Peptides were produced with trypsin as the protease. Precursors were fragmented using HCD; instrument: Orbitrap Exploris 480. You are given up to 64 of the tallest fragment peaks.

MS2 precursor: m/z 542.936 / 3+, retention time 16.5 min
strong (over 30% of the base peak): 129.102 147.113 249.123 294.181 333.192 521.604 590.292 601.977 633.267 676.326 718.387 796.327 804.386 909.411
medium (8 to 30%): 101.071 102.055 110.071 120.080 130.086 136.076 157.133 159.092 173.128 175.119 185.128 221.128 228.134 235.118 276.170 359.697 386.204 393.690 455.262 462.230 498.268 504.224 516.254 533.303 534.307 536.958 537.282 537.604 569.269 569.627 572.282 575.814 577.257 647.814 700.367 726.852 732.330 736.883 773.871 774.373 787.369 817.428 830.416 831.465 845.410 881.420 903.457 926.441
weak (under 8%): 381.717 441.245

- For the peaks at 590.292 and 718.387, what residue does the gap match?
  The residue matching the gap of 128.095 is lysine (K), residue mass 128.095.

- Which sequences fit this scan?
  * RAM[+15.9949]EEYIKGAEWK - high

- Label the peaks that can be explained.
  147.113 = y1; 333.192 = y2; 462.230 = y3; 590.292 = y5; 718.387 = y6; 359.697 = y6^2; 831.465 = y7; 504.224 = b4; 633.267 = b5; 796.327 = b6; 909.411 = b7; 647.814 = b11^2; 129.102 = y1-H2O; 130.086 = y1-NH3; 572.282 = y5-H2O; 569.269 = b5-CH4SO; 845.410 = b7-CH4SO; 732.330 = b12-NH3^2; 881.420 = a7; 521.604 = p-CH4SO^3; 386.204 = internal KGAE; 102.055 = E immonium; 136.076 = Y immonium; 159.092 = W immonium

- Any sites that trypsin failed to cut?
  Yes, 2; the enzyme did not cut after R1 and K8.

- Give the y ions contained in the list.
  y1, y2, y3, y5, y6 and y7.

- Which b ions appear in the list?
  b4, b5, b6, b7 and b11.